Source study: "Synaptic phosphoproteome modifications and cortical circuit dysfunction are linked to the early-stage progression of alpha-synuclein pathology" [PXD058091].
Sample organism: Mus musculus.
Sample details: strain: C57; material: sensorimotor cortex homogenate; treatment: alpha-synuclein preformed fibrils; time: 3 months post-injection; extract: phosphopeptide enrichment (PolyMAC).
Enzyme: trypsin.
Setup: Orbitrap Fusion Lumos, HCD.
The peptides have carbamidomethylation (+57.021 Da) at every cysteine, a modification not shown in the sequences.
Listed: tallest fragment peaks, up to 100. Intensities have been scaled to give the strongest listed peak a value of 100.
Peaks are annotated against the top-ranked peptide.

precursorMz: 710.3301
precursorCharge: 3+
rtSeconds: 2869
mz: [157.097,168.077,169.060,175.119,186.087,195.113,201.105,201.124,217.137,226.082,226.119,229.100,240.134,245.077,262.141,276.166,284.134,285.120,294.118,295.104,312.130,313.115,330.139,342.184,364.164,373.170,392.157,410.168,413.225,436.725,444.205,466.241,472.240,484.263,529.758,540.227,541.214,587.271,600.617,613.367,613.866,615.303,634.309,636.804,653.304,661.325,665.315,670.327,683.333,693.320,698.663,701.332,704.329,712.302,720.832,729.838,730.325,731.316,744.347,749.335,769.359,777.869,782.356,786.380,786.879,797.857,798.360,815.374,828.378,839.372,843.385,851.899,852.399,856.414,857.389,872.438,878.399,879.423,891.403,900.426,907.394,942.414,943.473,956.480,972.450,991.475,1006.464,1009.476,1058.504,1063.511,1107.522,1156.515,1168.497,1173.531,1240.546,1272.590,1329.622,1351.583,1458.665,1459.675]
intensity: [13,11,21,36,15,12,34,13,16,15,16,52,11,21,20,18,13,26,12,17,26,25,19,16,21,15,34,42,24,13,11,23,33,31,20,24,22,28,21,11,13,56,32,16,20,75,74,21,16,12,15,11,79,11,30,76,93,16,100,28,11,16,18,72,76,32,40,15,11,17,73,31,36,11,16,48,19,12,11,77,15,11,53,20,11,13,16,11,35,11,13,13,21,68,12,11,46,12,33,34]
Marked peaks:
175.119 → y1 +R
276.166 → y2 +T
413.225 → y3 +H
484.263 → y4 +A
615.303 → y5 +M
744.347 → y6 +E
872.438 → y7 +K
436.725 → y7^2+
943.473 → y8 +A
472.240 → y8^2+
1058.504 → y9 +D
529.758 → y9^2+
1173.531 → y10 +D
587.271 → y10^2+
1272.590 → y11 +V
636.804 → y11^2+
1329.622 → y12 +G
665.315 → y12^2+
1458.665 → y13 +E
729.838 → y13^2+
786.380 → y14^2+ +I
851.899 → y15^2+ +M
900.426 → y16^2+ +P
972.450 → y18^2+ +GS
186.087 → b2 +QG
330.139 → b4 +GS
857.389 → b9
693.320 → b14^2+
364.164 → y6-NH3^2+
1156.515 → y10-NH3
720.832 → y13-H2O^2+
777.869 → y14-NH3^2+
843.385 → y15-NH3^2+
168.077 → b2-H2O
169.060 → b2-NH3
226.082 → b3-NH3
312.130 → b4-H2O
313.115 → b4-NH3
410.168 → b5-NH3
540.227 → b6-H2O
541.214 → b6-NH3
653.304 → b7-H2O
782.356 → b8-H2O
839.372 → b9-H2O
1168.497 → b12-H2O
749.335 → b15-NH3^2+
704.329 → precursor-H2O^3+
157.097 → internal-GV
201.105 → internal-PM-CO
229.100 → internal-PM
342.184 → internal-PMI
786.879 → y14^2+ 13C
852.399 → y15^2+ 13C
1459.675 → y13 13C
Suggested sequence: QGGSPMIEGVDDAKEMAHTR (99%)
Modified residues: none | Formula: C86H141N27O32S2 | Monoisotopic mass: 2127.9677 Da | Precursor error: +0.3 ppm | Bond coverage: 17 of 19 | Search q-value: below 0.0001 | Protein match: Unconventional myosin-Va (Myo5a, Q99104) | Position in protein: 290-309 | Species: Mus musculus